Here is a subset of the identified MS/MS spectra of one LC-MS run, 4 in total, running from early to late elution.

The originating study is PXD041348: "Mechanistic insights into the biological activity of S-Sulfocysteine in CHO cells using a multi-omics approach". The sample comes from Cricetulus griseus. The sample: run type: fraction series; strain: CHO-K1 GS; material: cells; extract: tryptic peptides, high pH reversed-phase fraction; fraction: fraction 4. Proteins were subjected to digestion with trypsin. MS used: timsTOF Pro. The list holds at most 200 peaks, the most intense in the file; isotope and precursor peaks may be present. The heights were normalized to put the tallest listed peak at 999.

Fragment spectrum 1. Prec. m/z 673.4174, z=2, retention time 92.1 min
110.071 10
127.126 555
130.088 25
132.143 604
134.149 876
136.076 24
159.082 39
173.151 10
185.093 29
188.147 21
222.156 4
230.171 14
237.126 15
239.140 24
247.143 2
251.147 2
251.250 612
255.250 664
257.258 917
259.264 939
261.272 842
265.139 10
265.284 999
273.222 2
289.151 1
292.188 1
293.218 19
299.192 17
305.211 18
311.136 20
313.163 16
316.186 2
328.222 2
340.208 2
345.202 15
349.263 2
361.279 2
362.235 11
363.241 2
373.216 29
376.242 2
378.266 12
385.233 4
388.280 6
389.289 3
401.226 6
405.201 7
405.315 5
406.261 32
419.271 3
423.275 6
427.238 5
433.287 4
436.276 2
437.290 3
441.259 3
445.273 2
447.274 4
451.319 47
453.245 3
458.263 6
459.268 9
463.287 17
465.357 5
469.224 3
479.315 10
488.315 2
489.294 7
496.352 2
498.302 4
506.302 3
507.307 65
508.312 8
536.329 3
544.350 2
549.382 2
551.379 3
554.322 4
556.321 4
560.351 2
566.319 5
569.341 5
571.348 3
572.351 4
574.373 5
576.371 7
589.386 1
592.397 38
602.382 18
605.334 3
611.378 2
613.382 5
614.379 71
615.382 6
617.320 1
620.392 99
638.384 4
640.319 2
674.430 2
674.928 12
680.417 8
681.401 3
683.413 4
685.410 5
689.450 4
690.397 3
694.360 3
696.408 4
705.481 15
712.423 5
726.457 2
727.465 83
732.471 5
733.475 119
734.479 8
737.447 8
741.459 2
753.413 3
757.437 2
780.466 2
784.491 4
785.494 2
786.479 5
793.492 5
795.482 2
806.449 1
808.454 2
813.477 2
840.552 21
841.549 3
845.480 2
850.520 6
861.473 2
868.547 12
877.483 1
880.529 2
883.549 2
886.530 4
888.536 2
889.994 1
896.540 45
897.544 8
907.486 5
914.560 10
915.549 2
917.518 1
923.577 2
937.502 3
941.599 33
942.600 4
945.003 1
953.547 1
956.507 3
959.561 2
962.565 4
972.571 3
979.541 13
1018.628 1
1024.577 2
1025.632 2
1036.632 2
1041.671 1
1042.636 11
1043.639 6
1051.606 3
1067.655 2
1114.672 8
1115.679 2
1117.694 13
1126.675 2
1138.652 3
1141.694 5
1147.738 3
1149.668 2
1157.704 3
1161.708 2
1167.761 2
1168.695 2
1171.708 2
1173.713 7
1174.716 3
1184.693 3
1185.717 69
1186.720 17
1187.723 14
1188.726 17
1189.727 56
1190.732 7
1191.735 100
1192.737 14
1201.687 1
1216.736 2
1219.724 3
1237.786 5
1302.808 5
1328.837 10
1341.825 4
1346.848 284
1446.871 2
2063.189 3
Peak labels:
ion	m/z
y1	451.319
y2	614.379
y3	685.410
y4	784.491
y5	883.549
b1	362.235
b2	463.287
b5	732.471
b2-H2O	445.273
b3-H2O	544.350
Imm-Y	136.076
tag reporter	127.126
tag reporter	132.143
tag reporter	134.149
b1 isotope	363.241
y2 isotope	615.382
y4 isotope	785.494
Proposed peptide: [+304.2071]-GTVVAYK[+304.2071] [90%]
Molecular formula: C50[13C]14H106N10[15N]4O16; Precursor error: -4.4 ppm; Backbone bonds with an ion: 6 of 6; Precursor neutral mass: 1344.820 Da

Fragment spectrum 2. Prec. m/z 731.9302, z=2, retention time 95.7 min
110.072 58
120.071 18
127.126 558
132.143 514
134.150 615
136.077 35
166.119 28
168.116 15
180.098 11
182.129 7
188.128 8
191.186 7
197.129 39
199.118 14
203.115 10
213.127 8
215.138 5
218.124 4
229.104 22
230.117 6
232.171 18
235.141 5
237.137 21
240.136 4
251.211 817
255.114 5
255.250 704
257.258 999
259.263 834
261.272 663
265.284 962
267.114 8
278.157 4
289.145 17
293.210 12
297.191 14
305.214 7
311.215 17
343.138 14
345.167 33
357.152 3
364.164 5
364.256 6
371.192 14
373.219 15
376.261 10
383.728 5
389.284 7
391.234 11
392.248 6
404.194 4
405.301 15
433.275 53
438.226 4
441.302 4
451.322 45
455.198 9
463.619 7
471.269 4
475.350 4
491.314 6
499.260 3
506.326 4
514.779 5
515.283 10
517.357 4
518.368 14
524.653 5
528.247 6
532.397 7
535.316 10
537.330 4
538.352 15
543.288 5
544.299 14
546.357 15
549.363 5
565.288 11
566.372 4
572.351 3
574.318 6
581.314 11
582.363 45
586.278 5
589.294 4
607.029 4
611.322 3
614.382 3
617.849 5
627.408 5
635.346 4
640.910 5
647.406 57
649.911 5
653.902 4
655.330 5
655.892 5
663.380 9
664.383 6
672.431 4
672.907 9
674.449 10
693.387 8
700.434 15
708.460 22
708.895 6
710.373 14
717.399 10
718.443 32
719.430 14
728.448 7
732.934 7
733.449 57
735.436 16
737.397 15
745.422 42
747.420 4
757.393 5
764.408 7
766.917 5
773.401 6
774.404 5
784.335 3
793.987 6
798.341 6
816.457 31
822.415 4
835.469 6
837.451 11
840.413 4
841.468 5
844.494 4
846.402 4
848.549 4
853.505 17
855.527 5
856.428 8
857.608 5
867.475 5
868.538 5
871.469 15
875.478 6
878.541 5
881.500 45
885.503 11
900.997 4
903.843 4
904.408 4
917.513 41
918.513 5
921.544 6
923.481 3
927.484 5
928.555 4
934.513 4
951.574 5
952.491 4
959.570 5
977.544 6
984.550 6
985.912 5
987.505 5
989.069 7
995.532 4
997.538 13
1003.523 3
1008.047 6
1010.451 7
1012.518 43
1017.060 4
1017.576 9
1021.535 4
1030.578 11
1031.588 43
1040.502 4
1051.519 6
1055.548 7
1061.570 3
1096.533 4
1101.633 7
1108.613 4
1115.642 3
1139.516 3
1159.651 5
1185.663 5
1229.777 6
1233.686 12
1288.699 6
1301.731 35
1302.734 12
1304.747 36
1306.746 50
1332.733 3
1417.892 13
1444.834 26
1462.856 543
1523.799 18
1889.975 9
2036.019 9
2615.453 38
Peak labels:
ion	m/z
y1	451.322
y2	582.363
y3	745.422
y4	816.457
y5	917.513
y6	1030.578
b1	433.275
b2	546.357
b3	647.406
b4	718.443
b5	881.500
b4-H2O	700.434
b6-NH3	995.532
a2	518.368
precursor	1462.856
Imm-Y	136.077
intact tag	305.214
tag reporter	127.126
tag reporter	132.143
tag reporter	134.150
y5 isotope	918.513
Proposed peptide: [+304.2071]-QLTAYMK[+304.2071] [90%]
Molecular formula: C54[13C]14H113N11[15N]4O17S; Precursor error: -3.6 ppm; Backbone bonds with an ion: 6 of 6; Precursor neutral mass: 1461.846 Da

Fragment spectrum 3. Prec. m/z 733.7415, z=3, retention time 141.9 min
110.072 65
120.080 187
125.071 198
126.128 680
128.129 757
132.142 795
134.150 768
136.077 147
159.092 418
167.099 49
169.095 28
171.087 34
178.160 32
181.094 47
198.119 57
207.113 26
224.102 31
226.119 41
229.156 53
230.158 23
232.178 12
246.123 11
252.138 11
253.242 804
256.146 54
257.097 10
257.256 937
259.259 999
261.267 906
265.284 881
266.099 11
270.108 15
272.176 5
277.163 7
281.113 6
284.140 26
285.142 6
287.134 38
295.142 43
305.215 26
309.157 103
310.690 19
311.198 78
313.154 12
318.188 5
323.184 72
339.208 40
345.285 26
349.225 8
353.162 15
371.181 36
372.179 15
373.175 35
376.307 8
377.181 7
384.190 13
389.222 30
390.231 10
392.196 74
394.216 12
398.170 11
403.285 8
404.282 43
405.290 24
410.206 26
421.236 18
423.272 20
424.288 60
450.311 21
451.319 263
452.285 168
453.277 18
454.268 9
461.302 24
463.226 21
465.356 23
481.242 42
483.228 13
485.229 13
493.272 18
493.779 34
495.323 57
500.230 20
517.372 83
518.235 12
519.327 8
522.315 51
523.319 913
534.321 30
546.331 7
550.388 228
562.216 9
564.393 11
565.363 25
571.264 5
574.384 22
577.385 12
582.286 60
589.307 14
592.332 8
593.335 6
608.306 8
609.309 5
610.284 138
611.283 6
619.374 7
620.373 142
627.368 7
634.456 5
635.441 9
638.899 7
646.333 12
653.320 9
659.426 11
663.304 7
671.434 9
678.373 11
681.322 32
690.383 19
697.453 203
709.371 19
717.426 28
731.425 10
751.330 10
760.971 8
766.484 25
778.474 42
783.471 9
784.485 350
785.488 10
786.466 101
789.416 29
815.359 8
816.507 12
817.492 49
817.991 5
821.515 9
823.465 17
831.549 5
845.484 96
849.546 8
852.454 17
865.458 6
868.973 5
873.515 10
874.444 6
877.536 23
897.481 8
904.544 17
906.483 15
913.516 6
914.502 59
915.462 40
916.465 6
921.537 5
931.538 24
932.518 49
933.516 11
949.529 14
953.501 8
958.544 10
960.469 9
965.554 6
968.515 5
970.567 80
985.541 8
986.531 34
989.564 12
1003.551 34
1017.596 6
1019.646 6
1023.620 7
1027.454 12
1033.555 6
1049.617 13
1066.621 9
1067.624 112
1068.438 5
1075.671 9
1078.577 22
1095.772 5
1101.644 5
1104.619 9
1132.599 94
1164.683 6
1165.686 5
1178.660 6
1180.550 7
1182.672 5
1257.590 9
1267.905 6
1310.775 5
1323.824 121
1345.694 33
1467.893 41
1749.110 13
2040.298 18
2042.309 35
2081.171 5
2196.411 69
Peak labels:
ion	m/z
y1	451.319
y2	550.388
y3	697.453
y4	784.485
y5	970.567
y6	1067.624
y6++	534.321
b1	452.285
b2	523.319
b3	620.373
b4	717.426
b5	845.484
b6	932.518
b7	1003.551
b8	1132.599
y4-H2O	766.484
y6-H2O	1049.617
y7-H2O	1178.660
y13-H2O++	865.458
b6-H2O	914.502
b7-H2O	985.541
b7-NH3	986.531
a1	424.288
a2	495.323
a5	817.492
int(QSA)	287.134
int(PQSA)	384.190
int(PPQS)	410.206
int(PPQSA)	481.242
int(PPQSAE)	610.284
Imm-F	120.080
Imm-W	159.092
intact tag	305.215
tag reporter	126.128
tag reporter	128.129
tag reporter	132.142
tag reporter	134.150
int(PPQSAE) isotope	611.283
y4 isotope	785.488
b6 isotope	933.516
Proposed peptide: [+304.2071]-FAPPQSAEPWSFVK[+304.2071] [99%]
Molecular formula: C93[13C]14H157N19[15N]4O26; Precursor error: +0.2 ppm; Backbone bonds with an ion: 13 of 13; Precursor neutral mass: 2198.203 Da

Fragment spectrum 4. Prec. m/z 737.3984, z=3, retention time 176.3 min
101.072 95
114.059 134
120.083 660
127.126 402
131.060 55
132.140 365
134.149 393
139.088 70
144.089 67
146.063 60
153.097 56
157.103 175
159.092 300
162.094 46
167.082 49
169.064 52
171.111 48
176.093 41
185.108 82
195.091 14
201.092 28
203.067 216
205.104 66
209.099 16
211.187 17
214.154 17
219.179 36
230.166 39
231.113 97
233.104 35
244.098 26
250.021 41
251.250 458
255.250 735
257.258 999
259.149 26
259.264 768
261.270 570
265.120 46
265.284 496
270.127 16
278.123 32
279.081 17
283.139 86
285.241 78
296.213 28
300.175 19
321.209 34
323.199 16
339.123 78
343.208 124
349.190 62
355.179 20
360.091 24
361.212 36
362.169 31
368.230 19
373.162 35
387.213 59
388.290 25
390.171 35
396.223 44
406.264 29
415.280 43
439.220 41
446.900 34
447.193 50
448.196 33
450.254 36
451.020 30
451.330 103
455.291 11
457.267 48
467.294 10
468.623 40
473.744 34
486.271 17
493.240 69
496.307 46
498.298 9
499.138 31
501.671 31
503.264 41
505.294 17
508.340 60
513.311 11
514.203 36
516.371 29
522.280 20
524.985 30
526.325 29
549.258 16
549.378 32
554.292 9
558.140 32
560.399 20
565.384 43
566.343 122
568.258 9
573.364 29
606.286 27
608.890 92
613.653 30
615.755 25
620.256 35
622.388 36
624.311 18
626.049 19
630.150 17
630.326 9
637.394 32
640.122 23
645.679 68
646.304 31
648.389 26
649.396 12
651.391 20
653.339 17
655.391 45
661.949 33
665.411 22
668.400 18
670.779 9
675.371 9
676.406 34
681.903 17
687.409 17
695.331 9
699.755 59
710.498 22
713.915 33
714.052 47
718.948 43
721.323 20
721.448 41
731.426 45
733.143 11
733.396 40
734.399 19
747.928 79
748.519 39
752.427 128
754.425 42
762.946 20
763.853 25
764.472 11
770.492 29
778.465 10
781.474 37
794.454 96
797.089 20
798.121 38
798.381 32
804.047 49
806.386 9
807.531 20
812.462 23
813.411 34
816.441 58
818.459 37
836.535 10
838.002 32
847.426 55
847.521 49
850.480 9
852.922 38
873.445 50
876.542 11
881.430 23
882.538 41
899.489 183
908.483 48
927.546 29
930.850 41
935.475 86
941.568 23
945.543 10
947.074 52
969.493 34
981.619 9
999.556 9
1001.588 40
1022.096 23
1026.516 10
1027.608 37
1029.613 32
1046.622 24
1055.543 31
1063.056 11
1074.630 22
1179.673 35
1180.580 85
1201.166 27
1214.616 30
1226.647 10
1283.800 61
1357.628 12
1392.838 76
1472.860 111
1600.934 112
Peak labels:
ion	m/z
y1	451.330
y2	566.343
y3	752.427
y4	899.489
y4++	450.254
b3	390.171
b4	447.193
a3	362.169
Imm-Q	101.072
Imm-F	120.083
Imm-W	159.092
tag reporter	127.126
tag reporter	132.140
tag reporter	134.149
Proposed peptide: [+42.0106]-AEFGISPGQLVAVFWDK[+304.2071] [90%]
Molecular formula: C99[13C]7H157N21[15N]2O28; Precursor error: -0.5 ppm; Backbone bonds with an ion: 6 of 16; Species: Cricetulus griseus; Precursor neutral mass: 2209.173 Da